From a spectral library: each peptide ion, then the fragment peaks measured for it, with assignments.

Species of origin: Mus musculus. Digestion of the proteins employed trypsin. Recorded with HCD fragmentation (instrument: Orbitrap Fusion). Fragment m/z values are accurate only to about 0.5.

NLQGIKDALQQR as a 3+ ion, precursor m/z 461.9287
1. [120.2:245]
2. [129.1:880]
3. [136.1:365]
4. [171.2:284]
5. [175.1:325] <y1>
6. [183.1:360]
7. [200.2:849] <a2>
8. [201.2:322]
9. [228.1:213] <b2>
10. [235.2:140]
11. [253.2:155]
12. [286.4:181]
13. [303.2:270] <y2>
14. [315.2:99]
15. [341.1:330]
16. [356.1:110] <b3>
17. [358.9:537]
18. [379.3:180]
19. [429.1:371]
20. [429.9:378] <y7++>
21. [431.2:410] <y3>
22. [444.2:250]
23. [514.9:466] <y9++>
24. [544.4:255] <y4>
25. [569.7:305]
26. [570.5:999]
27. [572.3:206]
28. [579.4:244]
29. [610.4:158]
30. [615.4:338] <y5>
31. [616.4:172] <y5 13C>
32. [631.6:157]
33. [640.7:615]
34. [661.4:261]
35. [723.4:202]
36. [725.4:148]
37. [726.4:72]
38. [730.4:495] <y6>
39. [731.4:227] <y6 13C>
40. [752.4:96] <b7-NH3>
41. [820.5:64]
42. [824.4:117]
43. [841.5:66] <y7-NH3>
44. [858.5:250] <y7>
45. [859.5:127] <y7 13C>
46. [869.5:51]
47. [935.5:77] <b9-H2O>
48. [936.5:41] <b9-H2O 13C>
49. [937.4:27]
50. [968.4:32]
51. [971.7:43] <y8>
52. [972.6:40]
53. [1013.5:15]
54. [1028.6:21] <y9>
55. [1029.6:22]
56. [1038.6:41]
57. [1039.6:40]
58. [1065.7:20]
Assignment confidence: 0.99

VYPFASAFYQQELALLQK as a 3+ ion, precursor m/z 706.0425
1. [129.1:146] <y1-H2O>
2. [136.0:999] <imm Y>
3. [147.1:135] <y1>
4. [159.1:232]
5. [185.1:92]
6. [187.0:130]
7. [217.1:151]
8. [235.1:511] <a2>
9. [257.1:146] <y2-H2O>
10. [258.1:210] <y2-NH3>
11. [263.1:176] <b2>
12. [275.2:164] <y2>
13. [316.2:210]
14. [349.2:111]
15. [361.8:117]
16. [369.2:69]
17. [385.2:99]
18. [388.3:273] <y3>
19. [403.2:112]
20. [456.2:79]
21. [457.2:66]
22. [462.5:139]
23. [474.3:164]
24. [482.3:64]
25. [501.4:212] <y4>
26. [502.4:87] <y4 13C>
27. [527.1:74] <y9-H2O++>
28. [572.4:292] <y5>
29. [573.3:115] <y5 13C>
30. [593.3:86]
31. [603.3:77]
32. [621.3:346]
33. [622.3:167]
34. [668.3:93]
35. [685.5:329] <y6>
36. [686.5:165] <y6 13C>
37. [722.4:406]
38. [723.4:209]
39. [784.4:122]
40. [785.5:87]
41. [796.5:78]
42. [814.5:304] <y7>
43. [815.5:167] <y7 13C>
44. [851.5:100]
45. [871.8:152]
46. [872.6:212]
47. [883.4:103] <b8>
48. [912.5:89] <b16-H2O++>
49. [925.6:172] <y8-NH3>
50. [927.6:167] <y16++>
51. [942.5:360] <y8>
52. [943.5:164] <y8 13C>
53. [965.2:169]
54. [1036.5:146]
55. [1037.6:92]
56. [1040.6:63]
57. [1053.6:127] <y9-NH3>
58. [1054.6:62] <y9-NH3 13C>
59. [1070.6:86] <y9>
60. [1169.6:75]
61. [1170.5:46]
62. [1233.7:86] <y10>
63. [1234.7:64] <y10 13C>
64. [1380.6:40] <y11>
Assignment confidence: 0.99

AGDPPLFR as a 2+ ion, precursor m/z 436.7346
1. [129.2:348] <b2>
2. [130.2:88]
3. [147.1:95]
4. [175.2:195] <y1>
5. [185.1:170]
6. [199.2:192]
7. [213.1:54]
8. [230.3:52]
9. [244.2:197] <b3>
10. [260.2:48]
11. [266.8:338] <y4++>
12. [272.2:49]
13. [315.4:999] <y5++>
14. [322.2:86] <y2>
15. [341.3:62] <b4>
16. [355.4:100]
17. [369.2:67]
18. [388.2:41]
19. [472.4:49]
20. [473.3:63]
21. [499.3:37]
22. [515.3:100] <y4-NH3>
23. [517.4:48]
24. [527.4:60]
25. [532.4:967] <y4>
26. [533.3:441] <y4 13C>
27. [597.3:63]
28. [612.4:98] <y5-NH3>
29. [627.4:43]
30. [628.6:131]
31. [629.4:863] <y5>
32. [630.3:551]
33. [645.4:101]
34. [711.4:29]
35. [729.4:30]
36. [730.4:17]
37. [744.4:35] <y6>
38. [758.5:33]
39. [760.4:20]
40. [801.4:26] <y7>
41. [802.4:19]
42. [811.4:12]
Assignment confidence: 0.99

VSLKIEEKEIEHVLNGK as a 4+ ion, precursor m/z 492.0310
1. [129.1:649] <y1-H2O>
2. [130.1:195]
3. [136.1:269]
4. [147.1:157] <y1>
5. [159.1:198] <a2>
6. [173.1:298]
7. [201.1:157]
8. [204.2:90] <y2>
9. [217.2:105]
10. [235.1:114]
11. [272.4:82]
12. [284.2:91]
13. [308.3:113]
14. [318.2:96] <y3>
15. [334.3:116] <y6++>
16. [375.2:71]
17. [385.2:76]
18. [391.5:64]
19. [431.3:169] <y4>
20. [467.5:173]
21. [487.8:162] <precursor-H2O++++>
22. [489.0:152]
23. [509.9:179]
24. [544.3:137]
25. [550.4:201]
26. [555.8:233]
27. [556.5:302] <y14+++>
28. [594.0:260] <y15+++>
29. [610.1:143]
30. [614.5:267]
31. [617.6:139]
32. [623.0:999] <y16+++>
33. [623.9:146]
34. [680.0:197]
35. [704.6:128]
36. [713.5:105]
37. [718.6:159] <b12++>
38. [769.7:355] <y13++>
39. [770.5:117]
40. [799.4:94] <b7>
41. [800.6:66]
42. [814.6:108]
43. [833.4:110] <y14++>
44. [834.1:118]
45. [870.6:72]
46. [871.5:74]
47. [909.5:45] <y8>
48. [910.6:29] <y8 13C>
49. [947.5:27]
50. [948.5:18]
51. [957.5:20]
52. [999.6:18]
53. [1008.5:17]
54. [1018.6:42]
55. [1019.6:35]
56. [1038.5:32]
57. [1039.5:15]
58. [1040.7:15]
59. [1107.7:16]
60. [1108.5:22]
61. [1137.6:17]
62. [1279.6:11]
63. [1295.6:13] <y11>
64. [1296.7:16]
Assignment confidence: 0.99

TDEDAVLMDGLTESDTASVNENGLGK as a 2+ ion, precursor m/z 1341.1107
1. [129.1:294] <y1-H2O>
2. [175.2:298]
3. [204.2:381] <y2>
4. [242.1:311]
5. [316.2:285]
6. [345.2:278]
7. [346.3:371] <b3>
8. [374.3:404] <y4>
9. [397.2:239]
10. [415.2:244]
11. [431.2:268]
12. [461.2:426] <b4>
13. [472.2:284]
14. [488.3:422] <y5>
15. [514.2:398] <b5-H2O>
16. [515.2:256]
17. [516.2:239]
18. [530.2:272]
19. [532.2:893] <b5>
20. [586.2:228]
21. [603.3:352] <a6>
22. [613.2:459] <b6-H2O>
23. [617.3:283] <y6>
24. [631.3:909] <b6>
25. [632.3:443] <b6 13C>
26. [645.3:227]
27. [706.4:376]
28. [727.4:387]
29. [731.4:961] <y7>
30. [732.4:535] <y7 13C>
31. [744.3:542] <b7>
32. [745.3:378]
33. [807.0:283]
34. [819.5:215]
35. [830.4:408] <y8>
36. [873.6:224]
37. [875.4:285] <b8>
38. [917.5:628] <y9>
39. [918.4:593]
40. [971.6:891]
41. [972.4:472]
42. [973.5:626]
43. [974.4:403]
44. [1030.5:217] <b10-NH3>
45. [1047.6:245] <b10>
46. [1062.5:596]
47. [1089.7:400] <y11>
48. [1090.7:518]
49. [1099.2:276]
50. [1103.9:217]
51. [1110.6:317]
52. [1116.6:230]
53. [1145.8:762]
54. [1204.6:233] <y12>
55. [1205.6:384]
56. [1291.6:569] <y13>
57. [1292.6:482] <y13 13C>
58. [1293.8:237]
59. [1315.9:977]
60. [1316.7:999]
61. [1360.4:488]
62. [1361.4:558]
63. [1406.1:223]
64. [1421.8:241]
Assignment confidence: 0.99